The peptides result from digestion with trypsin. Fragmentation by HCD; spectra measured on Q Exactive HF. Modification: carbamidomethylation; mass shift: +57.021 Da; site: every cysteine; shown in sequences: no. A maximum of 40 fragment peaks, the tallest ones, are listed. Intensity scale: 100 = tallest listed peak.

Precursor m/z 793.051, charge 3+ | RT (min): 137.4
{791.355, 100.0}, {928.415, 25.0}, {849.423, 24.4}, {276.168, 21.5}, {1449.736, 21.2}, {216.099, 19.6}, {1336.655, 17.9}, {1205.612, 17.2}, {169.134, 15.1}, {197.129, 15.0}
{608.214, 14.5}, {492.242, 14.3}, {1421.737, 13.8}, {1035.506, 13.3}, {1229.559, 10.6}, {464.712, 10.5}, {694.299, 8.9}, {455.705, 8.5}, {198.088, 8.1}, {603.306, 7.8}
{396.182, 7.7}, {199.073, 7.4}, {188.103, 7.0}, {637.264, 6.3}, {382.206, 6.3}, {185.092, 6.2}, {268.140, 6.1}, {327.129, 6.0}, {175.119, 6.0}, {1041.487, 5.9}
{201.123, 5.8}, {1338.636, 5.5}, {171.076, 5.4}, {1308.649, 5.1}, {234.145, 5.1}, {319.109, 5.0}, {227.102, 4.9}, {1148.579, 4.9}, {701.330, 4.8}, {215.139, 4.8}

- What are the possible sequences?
  [Gln->pyro-Glu]-QRPGQGLEWIGMIHPSDSETR (confidence 99%)

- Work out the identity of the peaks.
  175.119 = y1; 185.092 = int. PS; 268.140 = b2; 276.168 = y2; 396.182 = y7++; 455.705 = y8-H2O++; 464.712 = y8++; 492.242 = y4; 603.306 = b11++; 694.299 = y6; 791.355 = y7; 849.423 = b8; 928.415 = y8; 1035.506 = b9; 1041.487 = y9; 1148.579 = b10; 1205.612 = b11; 1229.559 = y11; 1308.649 = a12; 1336.655 = b12; 1421.737 = a13; 1449.736 = b13

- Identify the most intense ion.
  At m/z 791.355 the ion is y7, which denotes the last 7 residues (PSDSETR), charge 1+.

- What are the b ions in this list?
  b2, b8, b9, b10, b11, b12 and b13.

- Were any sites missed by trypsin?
  None present.

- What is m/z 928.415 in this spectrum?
  The ion observed at m/z 928.415 is y8. It represents the last 8 residues (HPSDSETR), charge 1+.